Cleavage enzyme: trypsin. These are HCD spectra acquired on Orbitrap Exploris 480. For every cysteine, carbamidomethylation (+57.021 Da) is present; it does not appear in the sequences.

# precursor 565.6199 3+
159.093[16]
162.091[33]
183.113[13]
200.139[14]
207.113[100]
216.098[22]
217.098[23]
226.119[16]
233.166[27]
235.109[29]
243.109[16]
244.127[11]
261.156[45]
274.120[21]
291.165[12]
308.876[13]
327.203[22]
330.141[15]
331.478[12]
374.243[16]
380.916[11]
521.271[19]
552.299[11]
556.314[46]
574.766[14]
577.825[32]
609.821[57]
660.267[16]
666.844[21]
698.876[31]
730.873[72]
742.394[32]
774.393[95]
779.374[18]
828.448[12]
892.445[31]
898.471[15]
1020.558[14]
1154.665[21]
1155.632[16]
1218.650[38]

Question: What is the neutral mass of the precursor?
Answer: Multiplying (m/z − 1.00728) by 3 gives a neutral mass of 1693.838 Da.

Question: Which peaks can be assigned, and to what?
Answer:
ion	m/z
y2	261.16
y3	374.24
y4	521.27
y6	779.37
y7	892.45
y8	1020.56
y10	1218.65
y10^2	609.82
y11^2	666.84
y13^2	730.87
y14^2	774.39
b2	235.11
y2-NH3	244.13
y7-CH4SO	828.45
y9-H2O^2	552.30
y10-CH4SO^2	577.83
y13-CH4SO^2	698.88
y14-CH4SO^2	742.39
b2-H2O	217.10
b3-H2O	274.12
b9-H2O	898.47
a2	207.11
internal-SGA	216.10
internal-GAN	243.11
internal-PTK	327.20
internal-SGAN	330.14

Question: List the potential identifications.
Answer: FSGANPTKLEEM[+15.9949]INK [0.99]

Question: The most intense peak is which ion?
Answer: Peak m/z 207.113 -> a2: the first 2 residues (FS), charge 1+, minus CO.